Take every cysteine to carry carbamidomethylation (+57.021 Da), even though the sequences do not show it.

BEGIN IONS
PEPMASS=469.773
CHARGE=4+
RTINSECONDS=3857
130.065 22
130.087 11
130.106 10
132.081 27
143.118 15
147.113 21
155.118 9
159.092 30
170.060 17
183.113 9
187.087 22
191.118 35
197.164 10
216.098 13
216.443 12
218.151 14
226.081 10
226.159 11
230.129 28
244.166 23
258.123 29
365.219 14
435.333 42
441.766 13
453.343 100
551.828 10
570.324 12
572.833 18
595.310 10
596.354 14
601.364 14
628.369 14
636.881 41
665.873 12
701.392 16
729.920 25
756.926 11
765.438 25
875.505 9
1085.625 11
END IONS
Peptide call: AFKAWAVARLSQRFPK
Conf.: very strong, 99%
Other possibilities: none found
Mods: none
Stretches of unproven order: A1-K3, A8-R9, L10-F14
Peak labels: y1 = 147.113; y2 = 244.166; y7 = 875.505; y9(2+) = 551.828; y10(2+) = 601.364; y11(2+) = 636.881; y12(2+) = 729.920; y13(2+) = 765.438; y1-NH3 = 130.087; y9-NH3 = 1085.625; y11-NH3(2+) = 628.369; y13-NH3(2+) = 756.926; a2 = 191.118; W immonium = 159.092

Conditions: The sample is from Homo sapiens. Label-free shotgun proteomics of aqueous humor from patients with cataract, glaucoma, and pseudoexfoliation syndrome, comparing protein profiles between eye conditions. Twenty-nine samples were each injected about three times. enzyme=trypsin. Fragmentation: HCD.